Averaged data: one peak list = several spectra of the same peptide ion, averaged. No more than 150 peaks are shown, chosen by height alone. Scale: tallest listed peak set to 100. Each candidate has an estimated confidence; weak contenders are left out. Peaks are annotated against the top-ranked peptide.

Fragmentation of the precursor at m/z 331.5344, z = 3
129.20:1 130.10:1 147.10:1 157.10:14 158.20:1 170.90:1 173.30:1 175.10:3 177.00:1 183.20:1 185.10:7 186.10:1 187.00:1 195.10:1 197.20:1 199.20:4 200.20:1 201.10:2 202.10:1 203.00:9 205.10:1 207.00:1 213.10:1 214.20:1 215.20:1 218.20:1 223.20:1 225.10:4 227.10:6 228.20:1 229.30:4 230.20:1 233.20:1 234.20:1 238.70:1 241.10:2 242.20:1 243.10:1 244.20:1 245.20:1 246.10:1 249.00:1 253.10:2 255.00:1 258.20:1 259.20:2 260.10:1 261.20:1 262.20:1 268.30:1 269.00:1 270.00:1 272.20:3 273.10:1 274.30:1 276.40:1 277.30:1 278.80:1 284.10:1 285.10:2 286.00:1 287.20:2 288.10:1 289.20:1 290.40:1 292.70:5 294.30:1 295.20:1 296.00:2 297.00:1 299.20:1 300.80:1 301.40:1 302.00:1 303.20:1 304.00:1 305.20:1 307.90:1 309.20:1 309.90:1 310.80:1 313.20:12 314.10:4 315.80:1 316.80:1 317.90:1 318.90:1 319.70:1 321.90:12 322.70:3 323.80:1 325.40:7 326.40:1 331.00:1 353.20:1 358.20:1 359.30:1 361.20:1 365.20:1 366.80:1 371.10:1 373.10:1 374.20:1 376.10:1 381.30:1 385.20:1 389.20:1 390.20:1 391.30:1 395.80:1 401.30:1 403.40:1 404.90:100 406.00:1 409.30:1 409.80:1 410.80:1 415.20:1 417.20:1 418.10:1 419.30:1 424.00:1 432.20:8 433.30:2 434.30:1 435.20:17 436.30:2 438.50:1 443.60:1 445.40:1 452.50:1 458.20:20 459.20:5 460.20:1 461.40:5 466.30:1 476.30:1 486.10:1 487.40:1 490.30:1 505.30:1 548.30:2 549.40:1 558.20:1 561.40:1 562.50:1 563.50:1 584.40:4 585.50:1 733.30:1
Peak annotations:
584.40  y5
292.70  y5²⁺
404.90  y7²⁺ +SH
461.40  y8²⁺ +I
185.10  b2 +AI
272.20  b3 +S
157.10  a2
585.50  y5+i
Proposed peptide: AISHPNIIK (near certain, 98%)
Calculated monoisotopic mass: 991.5815 Da; Bonds covered: 4 of 8; Protein's organism: Schizosaccharomyces pombe; Residues whose order the peaks leave open: P5-K9

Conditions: Organism of origin: Schizosaccharomyces pombe. Fragmentation technique: CID. Fragment tolerance: 0.5 m/z.